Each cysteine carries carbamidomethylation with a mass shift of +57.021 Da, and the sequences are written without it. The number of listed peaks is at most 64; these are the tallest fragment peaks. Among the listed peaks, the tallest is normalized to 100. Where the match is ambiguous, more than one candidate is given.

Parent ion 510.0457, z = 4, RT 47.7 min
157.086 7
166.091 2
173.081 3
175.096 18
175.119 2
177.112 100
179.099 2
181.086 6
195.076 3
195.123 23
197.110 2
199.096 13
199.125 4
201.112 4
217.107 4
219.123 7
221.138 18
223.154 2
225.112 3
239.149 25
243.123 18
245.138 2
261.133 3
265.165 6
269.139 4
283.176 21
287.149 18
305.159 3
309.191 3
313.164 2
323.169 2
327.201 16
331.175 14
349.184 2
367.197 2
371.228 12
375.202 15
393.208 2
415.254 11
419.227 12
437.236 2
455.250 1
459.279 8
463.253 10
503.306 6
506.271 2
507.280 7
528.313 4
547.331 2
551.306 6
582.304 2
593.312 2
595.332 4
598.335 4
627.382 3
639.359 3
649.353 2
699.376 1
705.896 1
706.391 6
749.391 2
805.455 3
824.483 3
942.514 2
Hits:
1) KNTALVLLNQHVSLSFPR (confidence 0.90)
Chemical formula: C92H153N27O25
Calculated mass: 2036.1531 Da
Intensity explained: 5%
Backbone bonds with an ion: 8 of 17
From protein: GM04645p (Ugt302C1, Q9VGT3)
Position in protein: 239-256
Fragment ions: 175.119 (y1+), 506.271 (y4+), 528.313 (b5+), 627.382 (b6+), 649.353 (y11++), 705.896 (y12++), 706.391 (y6+), 805.455 (y7+), 942.514 (y8+)

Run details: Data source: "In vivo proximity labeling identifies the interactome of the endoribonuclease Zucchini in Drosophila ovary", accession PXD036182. The sample comes from Drosophila melanogaster. Conditions of this sample: material: ovary; extract: streptavidin-enriched biotinylated peptides. Enzymatic digestion was performed using trypsin. Spectra were recorded on Orbitrap Eclipse using HCD fragmentation.